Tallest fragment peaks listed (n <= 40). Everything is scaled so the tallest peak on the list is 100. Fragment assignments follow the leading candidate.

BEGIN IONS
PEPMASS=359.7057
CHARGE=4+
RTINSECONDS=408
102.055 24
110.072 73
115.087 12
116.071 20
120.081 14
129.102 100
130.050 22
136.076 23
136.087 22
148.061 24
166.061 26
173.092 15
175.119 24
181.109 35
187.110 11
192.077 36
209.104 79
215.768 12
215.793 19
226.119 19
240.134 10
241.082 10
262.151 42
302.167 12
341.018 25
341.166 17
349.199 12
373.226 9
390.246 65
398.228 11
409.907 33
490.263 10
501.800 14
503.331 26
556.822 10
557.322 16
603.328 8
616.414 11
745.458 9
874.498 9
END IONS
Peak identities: 102.055 (immonium E); 110.072 (immonium H); 175.119 (y1); 181.109 (a2); 209.104 (b2); 226.119 (internal PQ); 262.151 (y2); 390.246 (y3); 409.907 (y10^3); 501.800 (y8^2); 503.331 (y4); 556.822 (y9-H2O^2); 557.322 (y9-NH3^2); 616.414 (y5); 745.458 (y6); 874.498 (y7)
Peptide matches:
- AHPQKEELIKSR, 0.99
Chemical formula: C62H106N20O19; Matched intensity: 50%

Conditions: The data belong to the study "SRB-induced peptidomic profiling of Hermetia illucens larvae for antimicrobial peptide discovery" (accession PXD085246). The sample comes from Hermetia illucens. Experimental condition: material: whole larvae; time: fifth-instar larvae, 24 h after challenge; treatment: untreated control; extract: 8 M urea lysate, ultrafiltration filtrate (peptides). The analysis was done without digesting the sample with a protease. Spectra were acquired by HCD fragmentation; the instrument was Q Exactive HF-X.